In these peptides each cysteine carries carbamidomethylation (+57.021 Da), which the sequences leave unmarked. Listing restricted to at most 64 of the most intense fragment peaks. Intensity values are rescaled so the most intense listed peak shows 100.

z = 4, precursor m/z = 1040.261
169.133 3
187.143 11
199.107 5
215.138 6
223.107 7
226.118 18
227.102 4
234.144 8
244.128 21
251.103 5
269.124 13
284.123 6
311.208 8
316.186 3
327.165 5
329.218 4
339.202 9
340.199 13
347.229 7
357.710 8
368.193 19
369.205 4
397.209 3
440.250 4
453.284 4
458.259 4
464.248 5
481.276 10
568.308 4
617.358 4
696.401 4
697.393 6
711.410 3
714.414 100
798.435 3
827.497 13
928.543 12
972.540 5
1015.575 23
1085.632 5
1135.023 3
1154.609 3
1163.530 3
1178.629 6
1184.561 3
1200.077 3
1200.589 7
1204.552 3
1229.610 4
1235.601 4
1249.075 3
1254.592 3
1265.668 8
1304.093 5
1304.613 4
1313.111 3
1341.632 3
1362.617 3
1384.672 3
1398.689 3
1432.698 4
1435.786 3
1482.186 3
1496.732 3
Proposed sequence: AATITGTLSRIS(ph)LNDDEEEKGTNPEGLSYSTLPGNVISK 0.55 / AATITGTLSRISLNDDEEEKGT(ph)NPEGLSYSTLPGNVISK 0.20 / AATITGTLS(ph)RISLNDDEEEKGTNPEGLSYSTLPGNVISK 0.10 / AATITGT(ph)LSRISLNDDEEEKGTNPEGLSYSTLPGNVISK 0.05
Observed mass: 4157.015 Da
Ion assignments (top candidate):
- PE-CO internal, 199.107
- y4-NH3++, 215.138
- SY-CO internal, 223.107
- b3-H2O+, 226.118
- PE internal, 227.102
- y2+, 234.144
- b3+, 244.128
- SY internal, 251.103
- PGN internal, 269.124
- PEG internal, 284.123
- TIT internal, 316.186
- y3-H2O+, 329.218
- b4-H2O+, 339.202
- y3+, 347.229
- y7++, 357.710
- PGNV internal, 368.193
- PEGL internal, 397.209
- b5-H2O+, 440.250
- b5+, 458.259
- PGNVI internal, 481.276
- PGNVIS internal, 568.308
- y6+, 617.358
- y7-H2O+, 696.401
- y7-NH3+, 697.393
- b8-H2O+, 711.410
- y7+, 714.414
- b9-H2O+, 798.435
- y8+, 827.497
- y9+, 928.543
- b10+, 972.540
- y10+, 1015.575
- b11+, 1085.632
- y11+, 1178.629
- b23-H3PO4++, 1200.077
- b23-H3PO4++ 13C, 1200.589
- b12-NH3+, 1235.601
- b23++, 1249.075
- y12+, 1265.668
- b26-H3PO4++, 1341.632
- y14+, 1435.786
- b28-NH3++, 1482.186

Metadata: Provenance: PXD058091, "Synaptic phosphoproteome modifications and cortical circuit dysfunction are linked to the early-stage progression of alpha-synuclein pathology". Organism: Mus musculus. Recorded for this sample: strain: C57; material: sensorimotor cortex homogenate; treatment: alpha-synuclein preformed fibrils; time: 3 months post-injection; extract: phosphopeptide enrichment (PolyMAC). The digest was prepared with trypsin. Acquired on Orbitrap Fusion Lumos with HCD.